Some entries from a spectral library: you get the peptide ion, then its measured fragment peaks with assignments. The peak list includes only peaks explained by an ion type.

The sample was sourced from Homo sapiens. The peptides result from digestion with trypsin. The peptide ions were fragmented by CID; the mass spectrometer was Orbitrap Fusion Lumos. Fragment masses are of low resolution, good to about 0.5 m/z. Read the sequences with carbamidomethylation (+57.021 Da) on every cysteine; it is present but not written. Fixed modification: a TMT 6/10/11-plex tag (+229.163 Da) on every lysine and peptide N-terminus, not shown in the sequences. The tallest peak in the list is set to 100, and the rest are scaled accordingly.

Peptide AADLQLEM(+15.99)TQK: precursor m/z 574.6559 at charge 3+
365.06 17 b5 2+
376.36 100 y1
421.55 65 b6 2+
432.52 38 y5-H2O 2+
441.50 20 y5 2+
486.07 56 b7 2+
489.05 47 y6-H2O 2+
498.19 37 y6 2+
504.37 51 y2
505.35 23 y2 M+1
559.72 82 b8 2+
587.47 9 y3-H2O
605.45 29 y3
610.18 90 b9 2+
618.35 6 y8 2+
674.27 40 b10 2+
728.48 59 b5
734.50 23 y4-H2O
752.48 18 y4
841.56 30 b6
863.49 7 y5-H2O
864.54 10 y5-NH3
881.55 7 y5
970.63 34 b7
Estimated probability: 99%